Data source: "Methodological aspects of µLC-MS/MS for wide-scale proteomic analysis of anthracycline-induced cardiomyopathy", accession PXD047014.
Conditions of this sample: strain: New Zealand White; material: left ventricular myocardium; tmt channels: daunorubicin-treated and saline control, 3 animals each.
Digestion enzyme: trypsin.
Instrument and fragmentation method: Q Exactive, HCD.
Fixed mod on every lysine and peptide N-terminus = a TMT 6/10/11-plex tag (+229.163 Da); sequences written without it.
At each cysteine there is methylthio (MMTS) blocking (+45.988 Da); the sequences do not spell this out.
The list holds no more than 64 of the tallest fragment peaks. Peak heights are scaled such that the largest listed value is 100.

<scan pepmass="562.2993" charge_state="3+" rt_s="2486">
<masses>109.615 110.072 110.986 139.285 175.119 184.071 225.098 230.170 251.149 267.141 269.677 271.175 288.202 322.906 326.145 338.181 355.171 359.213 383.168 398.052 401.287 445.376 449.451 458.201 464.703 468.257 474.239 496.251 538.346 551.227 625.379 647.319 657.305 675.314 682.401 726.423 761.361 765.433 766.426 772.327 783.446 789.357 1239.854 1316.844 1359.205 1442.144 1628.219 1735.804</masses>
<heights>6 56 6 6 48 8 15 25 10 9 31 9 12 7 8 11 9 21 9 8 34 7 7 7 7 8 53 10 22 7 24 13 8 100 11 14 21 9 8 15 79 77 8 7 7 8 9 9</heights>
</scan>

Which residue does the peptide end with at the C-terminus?
Arginine, R.

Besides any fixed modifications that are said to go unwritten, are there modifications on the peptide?
No reportable modification.

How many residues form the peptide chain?
Peptide length = 13 residues.

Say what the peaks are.
175.119,y1 +R
288.202,y2 +L
401.287,y3 +L
538.346,y4 +H
269.677,y4 2+
625.379,y5 +S
726.423,y6 +T
783.446,y7 +G
359.213,b1 +E
474.239,b2 +D
675.314,b4 +SN
789.357,b5 +N
271.175,y2-NH3
765.433,y7-H2O
766.426,y7-NH3
657.305,b4-H2O
772.327,b5-NH3
647.319,a4
761.361,a5
225.098,SH internal
251.149,HL internal
326.145,TSH internal
338.181,SHL internal
383.168,GTSH internal
110.072,imm H
230.170,tag ion

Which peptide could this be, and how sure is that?
EDSNNLGTSHLLR (confidence 99%)